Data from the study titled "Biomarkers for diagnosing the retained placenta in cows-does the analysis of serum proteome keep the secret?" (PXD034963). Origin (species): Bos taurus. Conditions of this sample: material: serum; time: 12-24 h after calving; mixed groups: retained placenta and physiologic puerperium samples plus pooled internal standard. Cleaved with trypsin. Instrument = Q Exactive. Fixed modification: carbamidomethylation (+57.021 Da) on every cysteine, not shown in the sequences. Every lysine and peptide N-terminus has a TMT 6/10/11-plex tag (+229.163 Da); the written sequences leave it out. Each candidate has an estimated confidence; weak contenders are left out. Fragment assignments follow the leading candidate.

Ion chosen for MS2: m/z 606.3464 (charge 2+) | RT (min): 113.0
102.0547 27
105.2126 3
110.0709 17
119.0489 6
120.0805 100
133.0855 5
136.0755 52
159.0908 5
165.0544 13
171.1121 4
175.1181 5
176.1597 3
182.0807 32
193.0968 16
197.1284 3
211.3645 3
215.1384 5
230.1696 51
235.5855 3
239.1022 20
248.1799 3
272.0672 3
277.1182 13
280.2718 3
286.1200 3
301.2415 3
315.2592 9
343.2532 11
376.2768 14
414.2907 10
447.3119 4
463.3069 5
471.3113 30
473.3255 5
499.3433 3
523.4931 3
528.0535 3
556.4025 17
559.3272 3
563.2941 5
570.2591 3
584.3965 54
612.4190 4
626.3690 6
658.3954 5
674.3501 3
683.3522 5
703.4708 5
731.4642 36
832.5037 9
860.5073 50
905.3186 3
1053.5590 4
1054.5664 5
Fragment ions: y(1) = 182.0807, y(2) = 239.1022, b(1) = 343.2532, b(2) = 414.2907, b(3) = 471.3113, b(4) = 584.3965, b(5) = 731.4642, b(6) = 860.5073, a(1) = 315.2592, a(4) = 556.4025, a(5) = 703.4708, internal-GI = 171.1121, internal-FE = 277.1182, imm. E = 102.0547, imm. F = 120.0805, imm. Y = 136.0755, intact tag = 230.1696
Hits:
1. IAGIFELGY, 0.99
Modifications: only the fixed ones
Elemental formula: C56[13C]4H91N10[15N]O15
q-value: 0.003
From protein: Complement component C8 beta chain (C8B, F1N102)